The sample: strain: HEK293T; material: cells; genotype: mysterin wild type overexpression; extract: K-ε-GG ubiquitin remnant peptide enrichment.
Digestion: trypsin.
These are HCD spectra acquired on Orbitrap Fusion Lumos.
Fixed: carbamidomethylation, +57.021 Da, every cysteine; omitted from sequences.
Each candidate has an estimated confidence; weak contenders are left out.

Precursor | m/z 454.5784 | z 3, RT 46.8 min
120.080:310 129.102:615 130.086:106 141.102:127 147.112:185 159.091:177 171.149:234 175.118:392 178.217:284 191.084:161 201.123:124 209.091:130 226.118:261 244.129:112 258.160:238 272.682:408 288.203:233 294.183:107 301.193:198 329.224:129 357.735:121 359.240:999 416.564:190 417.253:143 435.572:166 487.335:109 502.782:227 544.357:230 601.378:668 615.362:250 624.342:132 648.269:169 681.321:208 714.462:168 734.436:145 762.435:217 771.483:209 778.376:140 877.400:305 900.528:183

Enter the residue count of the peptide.
11 residues in total.

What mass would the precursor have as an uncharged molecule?
The value is 1360.713 Da, the product of (m/z − 1.00728) and 3.

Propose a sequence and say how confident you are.
- DKSMEGLK[GG]ALR	almost certain, 98%

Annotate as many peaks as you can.
359.24 [y3+], 601.38 [y4+], 175.12 [y1+], 226.12 [b2-H2O+], 288.20 [y2+], 771.48 [y6+], 301.19 [y4++], 900.53 [y7+], 648.27 [b6+], 714.46 [y5+], 357.74 [y5++], 244.13 [b2+]

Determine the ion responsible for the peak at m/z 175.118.
That peak, m/z 175.118, is y1+: the last residue (R), charge 1+.

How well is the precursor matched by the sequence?
The computed m/z is 454.5784; the error is therefore +0.1 ppm.

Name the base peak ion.
That peak, m/z 359.240, is y3+: the last 3 residues (ALR), charge 1+.